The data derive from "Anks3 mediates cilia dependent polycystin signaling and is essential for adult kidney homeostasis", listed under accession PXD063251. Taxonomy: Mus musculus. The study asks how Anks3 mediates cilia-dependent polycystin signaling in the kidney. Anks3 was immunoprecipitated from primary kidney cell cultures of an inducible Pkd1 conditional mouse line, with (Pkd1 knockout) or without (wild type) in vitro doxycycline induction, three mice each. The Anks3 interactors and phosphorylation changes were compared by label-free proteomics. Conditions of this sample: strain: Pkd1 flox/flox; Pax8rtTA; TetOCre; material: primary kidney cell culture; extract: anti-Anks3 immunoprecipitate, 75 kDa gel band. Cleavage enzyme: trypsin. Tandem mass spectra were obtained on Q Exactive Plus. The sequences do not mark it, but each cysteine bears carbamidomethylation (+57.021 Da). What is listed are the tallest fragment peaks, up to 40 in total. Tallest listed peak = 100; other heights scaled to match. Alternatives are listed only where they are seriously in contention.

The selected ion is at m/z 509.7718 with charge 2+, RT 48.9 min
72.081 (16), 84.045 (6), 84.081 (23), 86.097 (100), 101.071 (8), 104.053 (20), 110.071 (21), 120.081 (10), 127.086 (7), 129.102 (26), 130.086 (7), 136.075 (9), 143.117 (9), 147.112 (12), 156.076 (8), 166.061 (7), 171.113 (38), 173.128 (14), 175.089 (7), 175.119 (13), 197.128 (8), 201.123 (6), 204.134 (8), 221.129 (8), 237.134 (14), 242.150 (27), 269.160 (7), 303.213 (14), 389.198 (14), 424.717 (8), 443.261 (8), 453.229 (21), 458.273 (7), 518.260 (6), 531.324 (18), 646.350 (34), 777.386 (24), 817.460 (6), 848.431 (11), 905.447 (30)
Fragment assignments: 84.08 (K-NH3 immonium) | 86.10 (L/I immonium) | 104.05 (M immonium) | 129.10 (y_1-H2O+) | 130.09 (y_1-NH3+) | 143.12 (a_2+) | 147.11 (y_1+) | 171.11 (b_2+) | 242.15 (b_3+) | 303.21 (y_2+) | 389.20 (y_6++) | 424.72 (y_7++) | 453.23 (y_8++) | 531.32 (y_4+) | 646.35 (y_5+) | 777.39 (y_6+) | 848.43 (y_7+) | 905.45 (y_8+)
Proposed peptides:
#1 LGAMDLDRK (0.99)
Molecular formula: C42H75N13O14S | Monoisotopic mass: 1017.5277 Da | Precursor error: +1.3 ppm | Matched intensity: 68% | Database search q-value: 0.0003 | Protein: WD repeat-containing protein 43 (Wdr43, Q6ZQL4) | Organism: Mus musculus | Residues the ladder does not order: L6-D7